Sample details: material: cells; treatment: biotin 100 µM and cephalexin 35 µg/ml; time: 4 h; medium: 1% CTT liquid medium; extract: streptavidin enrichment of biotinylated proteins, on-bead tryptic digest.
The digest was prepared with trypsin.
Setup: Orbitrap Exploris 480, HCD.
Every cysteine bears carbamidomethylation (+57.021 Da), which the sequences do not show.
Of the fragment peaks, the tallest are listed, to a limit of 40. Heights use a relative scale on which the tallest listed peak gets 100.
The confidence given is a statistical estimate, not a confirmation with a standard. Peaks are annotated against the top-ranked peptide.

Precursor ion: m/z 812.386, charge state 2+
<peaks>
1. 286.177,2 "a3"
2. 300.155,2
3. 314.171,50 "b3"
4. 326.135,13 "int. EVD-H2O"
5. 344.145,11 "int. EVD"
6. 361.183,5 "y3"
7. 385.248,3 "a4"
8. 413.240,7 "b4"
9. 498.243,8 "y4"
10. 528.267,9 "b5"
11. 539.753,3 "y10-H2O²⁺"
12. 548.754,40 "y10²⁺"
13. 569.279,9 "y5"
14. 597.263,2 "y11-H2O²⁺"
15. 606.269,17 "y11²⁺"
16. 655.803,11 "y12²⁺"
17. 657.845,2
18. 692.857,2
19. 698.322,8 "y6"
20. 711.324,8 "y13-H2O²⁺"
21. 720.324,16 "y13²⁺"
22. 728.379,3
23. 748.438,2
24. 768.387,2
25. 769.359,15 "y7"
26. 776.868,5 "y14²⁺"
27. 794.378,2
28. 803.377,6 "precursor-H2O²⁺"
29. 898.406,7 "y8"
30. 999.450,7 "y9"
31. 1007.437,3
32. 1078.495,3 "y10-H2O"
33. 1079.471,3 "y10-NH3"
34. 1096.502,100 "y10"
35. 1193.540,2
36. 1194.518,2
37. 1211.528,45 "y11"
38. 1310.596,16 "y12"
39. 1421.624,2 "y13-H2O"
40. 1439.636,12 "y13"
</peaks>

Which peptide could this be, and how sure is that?
AIEVDPTEAEAHRDA
Estimated confidence: 99%

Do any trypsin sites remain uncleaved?
1; cleavage was missed after R13.

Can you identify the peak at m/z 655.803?
At m/z 655.803: y12²⁺, corresponding to the last 12 residues (VDPTEAEAHRDA), charge 2+.

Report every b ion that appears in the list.
b3, b4 and b5.